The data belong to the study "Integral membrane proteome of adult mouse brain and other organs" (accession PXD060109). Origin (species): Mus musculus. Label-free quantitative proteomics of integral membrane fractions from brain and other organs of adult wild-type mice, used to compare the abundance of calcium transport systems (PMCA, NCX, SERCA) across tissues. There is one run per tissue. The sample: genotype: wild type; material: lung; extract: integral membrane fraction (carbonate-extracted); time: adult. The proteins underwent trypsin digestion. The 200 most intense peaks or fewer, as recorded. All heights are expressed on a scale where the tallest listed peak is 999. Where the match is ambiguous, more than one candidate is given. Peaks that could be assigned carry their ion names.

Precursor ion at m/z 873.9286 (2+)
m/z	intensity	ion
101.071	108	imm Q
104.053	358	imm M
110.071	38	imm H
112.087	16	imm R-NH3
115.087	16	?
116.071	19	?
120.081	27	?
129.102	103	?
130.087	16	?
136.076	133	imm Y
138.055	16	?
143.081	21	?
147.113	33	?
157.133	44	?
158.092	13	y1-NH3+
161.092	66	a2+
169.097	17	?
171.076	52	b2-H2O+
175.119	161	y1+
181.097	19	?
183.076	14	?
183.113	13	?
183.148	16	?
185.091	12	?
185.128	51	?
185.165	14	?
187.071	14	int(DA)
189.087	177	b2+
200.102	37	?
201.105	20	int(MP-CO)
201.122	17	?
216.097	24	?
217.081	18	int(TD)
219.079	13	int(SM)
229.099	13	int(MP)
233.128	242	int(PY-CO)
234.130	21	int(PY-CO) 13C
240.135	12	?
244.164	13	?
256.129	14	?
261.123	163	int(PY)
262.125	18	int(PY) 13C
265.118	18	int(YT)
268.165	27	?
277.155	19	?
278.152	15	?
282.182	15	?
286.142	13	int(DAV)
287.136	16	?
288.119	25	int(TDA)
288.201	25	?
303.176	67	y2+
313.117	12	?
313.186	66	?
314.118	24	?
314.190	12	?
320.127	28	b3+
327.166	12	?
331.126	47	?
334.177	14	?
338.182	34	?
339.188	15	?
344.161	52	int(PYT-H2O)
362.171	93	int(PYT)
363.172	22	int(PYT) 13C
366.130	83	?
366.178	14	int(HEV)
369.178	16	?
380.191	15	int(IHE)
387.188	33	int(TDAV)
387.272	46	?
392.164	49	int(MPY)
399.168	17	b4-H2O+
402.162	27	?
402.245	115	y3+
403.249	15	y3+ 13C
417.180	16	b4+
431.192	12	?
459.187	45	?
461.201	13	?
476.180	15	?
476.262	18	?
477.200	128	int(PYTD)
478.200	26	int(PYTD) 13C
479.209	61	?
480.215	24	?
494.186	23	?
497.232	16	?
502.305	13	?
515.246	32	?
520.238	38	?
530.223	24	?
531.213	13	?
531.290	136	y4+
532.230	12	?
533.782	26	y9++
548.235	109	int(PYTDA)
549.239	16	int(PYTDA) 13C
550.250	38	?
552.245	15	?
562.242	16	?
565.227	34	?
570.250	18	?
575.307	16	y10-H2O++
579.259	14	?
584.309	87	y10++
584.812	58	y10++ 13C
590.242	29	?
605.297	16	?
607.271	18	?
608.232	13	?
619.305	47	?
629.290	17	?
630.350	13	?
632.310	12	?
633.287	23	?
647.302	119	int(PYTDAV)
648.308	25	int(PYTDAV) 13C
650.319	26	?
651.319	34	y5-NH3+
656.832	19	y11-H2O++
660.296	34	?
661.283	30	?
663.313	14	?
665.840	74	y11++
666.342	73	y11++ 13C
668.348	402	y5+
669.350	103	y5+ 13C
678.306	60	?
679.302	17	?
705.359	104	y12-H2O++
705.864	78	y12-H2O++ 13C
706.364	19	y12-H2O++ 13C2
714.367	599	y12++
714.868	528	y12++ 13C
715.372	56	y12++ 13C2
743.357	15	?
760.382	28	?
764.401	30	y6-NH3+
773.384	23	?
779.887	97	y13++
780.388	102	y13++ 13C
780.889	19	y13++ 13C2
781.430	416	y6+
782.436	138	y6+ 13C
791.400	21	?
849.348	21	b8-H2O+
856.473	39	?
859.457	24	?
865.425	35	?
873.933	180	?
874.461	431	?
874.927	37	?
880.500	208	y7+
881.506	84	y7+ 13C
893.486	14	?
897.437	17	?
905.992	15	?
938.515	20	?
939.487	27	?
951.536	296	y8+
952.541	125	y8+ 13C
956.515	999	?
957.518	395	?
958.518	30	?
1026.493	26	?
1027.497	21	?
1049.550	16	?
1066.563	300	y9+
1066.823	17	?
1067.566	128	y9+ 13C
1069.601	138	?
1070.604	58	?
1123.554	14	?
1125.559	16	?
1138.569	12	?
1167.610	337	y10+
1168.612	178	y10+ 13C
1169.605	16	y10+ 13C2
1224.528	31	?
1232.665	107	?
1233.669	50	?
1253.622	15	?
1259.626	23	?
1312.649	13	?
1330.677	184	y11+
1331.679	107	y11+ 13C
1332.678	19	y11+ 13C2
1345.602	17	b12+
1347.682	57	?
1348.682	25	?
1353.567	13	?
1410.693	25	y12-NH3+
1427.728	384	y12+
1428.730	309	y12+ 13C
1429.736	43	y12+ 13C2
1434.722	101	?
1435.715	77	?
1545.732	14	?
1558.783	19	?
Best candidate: TSMPYTDAVIHEVQR (99%)
Chemical formula: C75H119N21O25S | Calculated mass: 1745.8407 Da | Mass error: +1.1 ppm | Share of listed intensity explained: 63% | Cleavages seen: 13 of 14 | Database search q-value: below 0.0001 | From protein: Cytochrome P450 2F2 (Cyp2f2, P33267) | Residues: 344-358 | Organism: Mus musculus | Neutral mass: 1745.843 Da | Order not shown by the fragments: T1-S2